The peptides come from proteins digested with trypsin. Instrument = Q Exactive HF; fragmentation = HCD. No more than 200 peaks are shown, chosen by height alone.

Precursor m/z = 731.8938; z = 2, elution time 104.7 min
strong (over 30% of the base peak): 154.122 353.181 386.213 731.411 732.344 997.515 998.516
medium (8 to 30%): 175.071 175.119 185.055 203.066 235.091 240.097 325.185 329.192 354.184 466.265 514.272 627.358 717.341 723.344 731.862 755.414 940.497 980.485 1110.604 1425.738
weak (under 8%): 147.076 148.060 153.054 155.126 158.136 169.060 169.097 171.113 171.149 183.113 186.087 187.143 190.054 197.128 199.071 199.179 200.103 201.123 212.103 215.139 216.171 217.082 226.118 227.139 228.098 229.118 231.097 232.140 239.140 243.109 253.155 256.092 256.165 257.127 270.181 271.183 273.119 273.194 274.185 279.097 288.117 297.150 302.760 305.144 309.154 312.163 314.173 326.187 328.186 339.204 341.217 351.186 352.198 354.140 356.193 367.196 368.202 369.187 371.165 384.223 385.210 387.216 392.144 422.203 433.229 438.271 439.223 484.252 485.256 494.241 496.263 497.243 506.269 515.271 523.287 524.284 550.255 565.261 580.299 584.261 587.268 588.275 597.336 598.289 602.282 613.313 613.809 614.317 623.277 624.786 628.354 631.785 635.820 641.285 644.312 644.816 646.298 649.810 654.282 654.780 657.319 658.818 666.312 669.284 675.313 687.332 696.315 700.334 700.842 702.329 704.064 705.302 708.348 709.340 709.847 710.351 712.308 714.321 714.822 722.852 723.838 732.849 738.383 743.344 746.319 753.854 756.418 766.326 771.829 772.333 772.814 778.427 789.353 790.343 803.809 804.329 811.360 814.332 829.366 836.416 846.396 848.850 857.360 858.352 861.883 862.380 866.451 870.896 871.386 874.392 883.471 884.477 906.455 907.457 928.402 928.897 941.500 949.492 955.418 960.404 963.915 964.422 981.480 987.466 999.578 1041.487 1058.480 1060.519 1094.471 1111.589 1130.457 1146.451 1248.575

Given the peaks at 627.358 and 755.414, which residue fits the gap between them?
A residue mass of 128.059, that of glutamine (Q), matches the observed gap of 128.056.

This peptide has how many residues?
Residues: 14.

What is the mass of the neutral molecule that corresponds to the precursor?
Using (m/z − 1.00728) × 2, the mass is 1461.773 Da.

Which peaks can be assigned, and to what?
175.119 (y1 +R); 232.140 (y2 +G); 329.192 (y3 +P); 386.213 (y4 +G); 514.272 (y5 +Q); 627.358 (y6 +L); 755.414 (y7 +Q); 883.471 (y8 +Q); 940.497 (y9 +G); 997.515 (y10 +G); 1110.604 (y11 +L); 240.097 (b2 +[-17.0265]-QQ); 353.181 (b3 +L); 466.265 (b4 +L); 523.287 (b5 +G); 836.416 (b8 +GQQ); 312.163 (y3-NH3); 368.202 (y4-H2O); 369.187 (y4-NH3); 497.243 (y5-NH3); 738.383 (y7-NH3); 866.451 (y8-NH3); 980.485 (y10-NH3); 212.103 (a2); 325.185 (a3); 438.271 (a4); 171.113 (internal-LG); 186.087 (internal-GQ); 243.109 (internal-GGQ); 341.217 (internal-LLGG); 356.193 (internal-LGGQ); 371.165 (internal-GGQQ); 326.187 (a3 iso1); 354.184 (b3 iso1); 387.216 (y4 iso1); 515.271 (y5 iso1); 756.418 (y7 iso1); 884.477 (y8 iso1); 941.500 (y9 iso1); 981.480 (y10-NH3 iso1); 998.516 (y10 iso1)

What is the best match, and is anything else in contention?
[-17.0265]-QQLLGGQQLQGPGR (99%)

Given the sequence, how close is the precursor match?
The error is +2.9 ppm relative to the theoretical m/z of 731.8917.